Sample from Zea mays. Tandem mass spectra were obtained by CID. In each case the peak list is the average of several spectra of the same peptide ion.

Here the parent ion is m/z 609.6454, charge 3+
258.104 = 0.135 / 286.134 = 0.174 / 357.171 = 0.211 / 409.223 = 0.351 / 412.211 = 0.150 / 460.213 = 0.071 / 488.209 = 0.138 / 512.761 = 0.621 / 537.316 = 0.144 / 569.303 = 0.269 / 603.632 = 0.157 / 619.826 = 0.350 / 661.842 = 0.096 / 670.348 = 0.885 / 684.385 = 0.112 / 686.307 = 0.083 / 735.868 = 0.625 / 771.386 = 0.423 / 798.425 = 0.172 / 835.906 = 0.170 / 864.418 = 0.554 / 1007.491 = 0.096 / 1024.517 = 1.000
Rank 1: VGEAMTTLPENFKPHR (almost certain)
Elemental formula: C80H127N23O24S
Backbone bonds with an ion: 12 of 15
Ion assignments: {"409.22": "y3", "537.32": "y4", "684.39": "y5", "798.43": "y6", "1024.52": "y8", "512.76": "y8++", "569.30": "y9++", "619.83": "y10++", "670.35": "y11++", "735.87": "y12++", "771.39": "y13++", "835.91": "y14++", "864.42": "y15++", "286.13": "b3", "357.17": "b4", "488.21": "b5", "1007.49": "y8-NH3", "661.84": "y11-NH3++", "460.21": "a5", "603.63": "parent-H2O+++", "258.10": "int. GEA"}